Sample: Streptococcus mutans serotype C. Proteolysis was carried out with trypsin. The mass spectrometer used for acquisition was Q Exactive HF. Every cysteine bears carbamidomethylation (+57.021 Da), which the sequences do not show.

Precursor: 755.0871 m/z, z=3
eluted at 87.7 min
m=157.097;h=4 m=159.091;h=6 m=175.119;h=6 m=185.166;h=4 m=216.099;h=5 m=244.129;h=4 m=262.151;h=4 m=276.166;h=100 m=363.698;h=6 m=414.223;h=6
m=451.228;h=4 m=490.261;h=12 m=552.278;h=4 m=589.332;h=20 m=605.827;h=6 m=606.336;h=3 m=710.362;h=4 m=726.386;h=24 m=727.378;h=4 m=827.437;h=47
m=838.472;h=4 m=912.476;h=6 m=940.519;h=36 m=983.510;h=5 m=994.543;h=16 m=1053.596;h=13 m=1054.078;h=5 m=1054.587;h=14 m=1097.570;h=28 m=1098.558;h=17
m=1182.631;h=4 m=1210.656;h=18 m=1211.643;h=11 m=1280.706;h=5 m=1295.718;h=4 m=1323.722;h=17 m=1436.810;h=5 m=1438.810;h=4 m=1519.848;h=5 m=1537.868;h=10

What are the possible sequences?
GVSVALRNDANLLLTHVVDTR (0.99)

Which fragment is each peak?
276.17 y2
827.44 y7
940.52 y8
1097.57 b11
726.39 y6
589.33 y5
1210.66 b12
1323.72 b13
994.54 b19 2+
1053.60 y9
490.26 y4
1537.87 b15
912.48 b9
175.12 y1
363.70 y6 2+
605.83 b12 2+
414.22 y7 2+
983.51 b10
1436.81 b14
1519.85 b15-H2O
1054.08 y19 2+
244.13 b3
451.23 int(HVVD)
157.10 b2

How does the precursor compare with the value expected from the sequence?
Expected m/z 755.0888; deviation -2.2 ppm.

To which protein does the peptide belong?
Universal stress protein (IGS65_009305, A0AAX1K329), residues 24 to 44.